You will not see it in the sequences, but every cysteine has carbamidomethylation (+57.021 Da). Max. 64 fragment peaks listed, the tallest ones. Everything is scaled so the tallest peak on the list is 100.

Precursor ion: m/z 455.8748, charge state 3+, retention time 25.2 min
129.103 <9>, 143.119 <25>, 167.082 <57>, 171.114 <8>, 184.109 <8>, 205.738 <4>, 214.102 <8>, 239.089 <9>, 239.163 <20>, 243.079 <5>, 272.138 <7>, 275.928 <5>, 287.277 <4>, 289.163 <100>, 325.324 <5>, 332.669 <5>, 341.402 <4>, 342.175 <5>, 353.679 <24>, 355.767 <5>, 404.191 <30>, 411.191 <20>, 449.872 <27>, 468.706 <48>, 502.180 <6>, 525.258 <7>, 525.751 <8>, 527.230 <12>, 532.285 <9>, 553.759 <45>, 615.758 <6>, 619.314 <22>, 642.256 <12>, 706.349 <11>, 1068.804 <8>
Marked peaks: {"143.119": "int. GI-CO", "171.114": "int. GI", "243.079": "b2-NH3+", "272.138": "y2-NH3+", "289.163": "y2+", "353.679": "y6++", "404.191": "y3+", "411.191": "y7++", "449.872": "precursor-H2O+++", "468.706": "y8++", "527.230": "b5-H2O+", "532.285": "y4+", "553.759": "y10++", "619.314": "y5+", "642.256": "b6-H2O+", "706.349": "y6+"}
Sequences that fit: {"QMGIDDSSKDNR": 0.99}
PTMs: none
Precursor mass error: +2.6 ppm
Intensity explained: 69%
Bond coverage: 8 of 11
Protein match: Adenylate cyclase type 6 (ADCY6, O43306)
Location: 601-612
Species: Homo sapiens
Precursor neutral mass: 1364.603 Da

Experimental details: Species sampled: Homo sapiens. Protein cleavage by trypsin. The technique used to fragment the peptides was HCD.